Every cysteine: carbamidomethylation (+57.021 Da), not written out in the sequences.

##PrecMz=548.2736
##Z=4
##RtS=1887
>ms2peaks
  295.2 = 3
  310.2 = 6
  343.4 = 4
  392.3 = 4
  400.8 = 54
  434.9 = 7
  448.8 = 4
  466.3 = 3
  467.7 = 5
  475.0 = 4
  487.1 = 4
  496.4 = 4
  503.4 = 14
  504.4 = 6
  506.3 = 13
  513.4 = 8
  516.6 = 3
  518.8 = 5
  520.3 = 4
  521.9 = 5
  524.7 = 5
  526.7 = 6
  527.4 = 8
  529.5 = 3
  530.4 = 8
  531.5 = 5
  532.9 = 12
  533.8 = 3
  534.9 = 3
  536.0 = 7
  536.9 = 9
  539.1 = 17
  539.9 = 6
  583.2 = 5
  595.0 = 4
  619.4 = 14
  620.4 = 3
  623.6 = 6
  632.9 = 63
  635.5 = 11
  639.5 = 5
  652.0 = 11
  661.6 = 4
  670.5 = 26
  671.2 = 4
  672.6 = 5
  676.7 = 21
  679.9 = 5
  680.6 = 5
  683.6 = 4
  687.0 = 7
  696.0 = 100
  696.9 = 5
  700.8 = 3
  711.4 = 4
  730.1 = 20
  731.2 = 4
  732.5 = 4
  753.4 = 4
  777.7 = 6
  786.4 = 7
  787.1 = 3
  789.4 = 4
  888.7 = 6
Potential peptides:
1. REGYIIGVHYSDDRPHLY - 99%
Modified residues: none
Molecular formula: C99H144N28O29
Theoretical neutral mass: 2189.0654 Da
Precursor error: -0.0 ppm
Source protein: Uncharacterized protein YjcQ (yjcQ, O31639)
Position in protein: 42-59
Organism: Bacillus subtilis
Neutral mass: 2189.065 Da
Cleavage: one end was not made by the enzyme
Fragment ions:
y2	295.2
y6^2	400.8
b4	506.3
b9^2	513.4
b5	619.4
b5 M+1	620.4
b16^3	632.9
y10^2	652.0
b17^3	670.5
b12^2	696.0
y12^2	730.1
b6	732.5
b7	789.4
b8	888.7

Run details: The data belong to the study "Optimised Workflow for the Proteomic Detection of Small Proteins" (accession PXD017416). Organism: Bacillus subtilis subsp. subtilis str. 168. The sample: strain: 168 trp+; material: cells (intracellular proteins); extract: Lys-C digest; method: LTQ Orbitrap Elite, CID. Dissociation method: CID. MS2 resolution: low (0.5 m/z tolerance).